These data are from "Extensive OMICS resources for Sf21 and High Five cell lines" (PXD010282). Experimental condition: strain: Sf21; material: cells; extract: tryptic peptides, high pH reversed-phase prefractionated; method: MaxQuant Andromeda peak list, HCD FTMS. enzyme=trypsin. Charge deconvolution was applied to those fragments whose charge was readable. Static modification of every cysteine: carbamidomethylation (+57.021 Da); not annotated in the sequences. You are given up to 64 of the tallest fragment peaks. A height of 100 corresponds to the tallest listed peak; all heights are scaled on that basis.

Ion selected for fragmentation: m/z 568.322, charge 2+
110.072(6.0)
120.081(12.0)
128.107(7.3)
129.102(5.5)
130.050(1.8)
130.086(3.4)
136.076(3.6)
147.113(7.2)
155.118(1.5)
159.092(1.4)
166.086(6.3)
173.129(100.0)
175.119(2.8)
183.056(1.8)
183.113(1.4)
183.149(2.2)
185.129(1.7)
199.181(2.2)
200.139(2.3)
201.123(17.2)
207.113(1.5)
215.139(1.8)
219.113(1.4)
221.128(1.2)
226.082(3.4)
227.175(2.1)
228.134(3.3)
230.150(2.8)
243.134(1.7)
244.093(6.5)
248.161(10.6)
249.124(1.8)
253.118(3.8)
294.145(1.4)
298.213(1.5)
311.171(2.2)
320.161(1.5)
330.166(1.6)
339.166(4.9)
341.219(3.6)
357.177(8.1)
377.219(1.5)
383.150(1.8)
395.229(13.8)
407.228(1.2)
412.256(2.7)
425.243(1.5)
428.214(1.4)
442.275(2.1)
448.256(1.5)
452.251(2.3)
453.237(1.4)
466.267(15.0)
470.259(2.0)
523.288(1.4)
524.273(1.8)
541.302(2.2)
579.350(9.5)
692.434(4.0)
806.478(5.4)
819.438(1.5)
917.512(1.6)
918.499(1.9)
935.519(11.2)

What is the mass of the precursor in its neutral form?
Applying (m/z − 1.00728) × 2 yields 1134.629 Da.

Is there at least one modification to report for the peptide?
No, there is none to report.

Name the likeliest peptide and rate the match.
SIENLLAFTK
Assignment confidence: high, 99%
Also possible: none in contention

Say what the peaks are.
y1 147.113 | y2 248.161 | y3 395.229 | y4 466.267 | y5 579.350 | y6 692.434 | y7 806.478 | y8 935.519 | b2 201.123 | b3 330.166 | y1-H2O 129.102 | y1-NH3 130.086 | y2-H2O 230.150 | y3-H2O 377.219 | y4-H2O 448.256 | y8-H2O 917.512 | y8-NH3 918.499 | b2-H2O 183.113 | a2 173.129 | internal LA 185.129 | internal LL-CO 199.181 | internal NL-CO 200.139 | internal IE-CO 215.139 | internal AF 219.113 | internal FT-CO 221.128 | internal EN-H2O 226.082 | internal LL 227.175 | internal NL 228.134 | internal IE 243.134 | internal EN 244.093 | internal FT 249.124 | internal LLA 298.213 | internal AFT 320.161 | internal IEN-H2O 339.166 | internal NLL 341.219 | internal IEN 357.177 | internal NLLA 412.256 | internal IENL 470.259 | immonium F 120.081

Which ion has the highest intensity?
What appears at m/z 173.129 is a2, namely the first 2 residues (SI), charge 1+, minus CO.

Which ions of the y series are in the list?
y1, y2, y3, y4, y5, y6, y7 and y8.

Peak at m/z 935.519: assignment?
You are looking at y8 at m/z 935.519, which corresponds to the last 8 residues (ENLLAFTK), charge 1+.

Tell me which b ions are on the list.
b2 and b3.